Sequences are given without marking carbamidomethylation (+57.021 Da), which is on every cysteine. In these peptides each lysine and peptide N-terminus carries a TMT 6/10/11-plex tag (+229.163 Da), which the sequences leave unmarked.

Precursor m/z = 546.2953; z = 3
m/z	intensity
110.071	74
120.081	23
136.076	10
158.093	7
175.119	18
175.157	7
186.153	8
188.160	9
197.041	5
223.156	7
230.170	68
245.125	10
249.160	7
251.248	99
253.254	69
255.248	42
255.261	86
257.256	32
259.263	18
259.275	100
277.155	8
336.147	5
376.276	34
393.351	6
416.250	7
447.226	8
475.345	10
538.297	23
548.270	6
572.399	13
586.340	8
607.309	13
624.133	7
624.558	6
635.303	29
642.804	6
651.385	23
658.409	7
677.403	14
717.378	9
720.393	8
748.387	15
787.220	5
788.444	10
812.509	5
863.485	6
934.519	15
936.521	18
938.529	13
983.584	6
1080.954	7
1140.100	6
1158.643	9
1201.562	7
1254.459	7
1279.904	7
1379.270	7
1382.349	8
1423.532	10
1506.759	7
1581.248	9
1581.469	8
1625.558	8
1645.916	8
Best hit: GCTSLTHLYLSR
Assignment confidence: 0.99
Modified residues: only the fixed ones | Precursor error: +2.1 ppm | Bonds covered: 8 of 11 | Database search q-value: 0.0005 | Taxon: Mytilus galloprovincialis
Peak labels: Imm-H 110.071; Imm-Y 136.076; y1-NH3 158.093; y1 175.119; tag ion 230.170; y2-NH3 245.125; b2 447.226; y4 538.297; b3 548.270; a4 607.309; b4 635.303; y5 651.385; a5 720.393; b5 748.387; y6 788.444

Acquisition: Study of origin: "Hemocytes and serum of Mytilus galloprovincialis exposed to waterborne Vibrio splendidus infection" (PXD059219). Taxon: Mytilus galloprovincialis. Sample details: run type: fraction series; material: hemocytes; tmt mix: 5 control and 5 Vibrio splendidus infected pools; fraction: high pH fraction 6. Protease for the digest: trypsin. Spectra from LTQ Orbitrap Elite.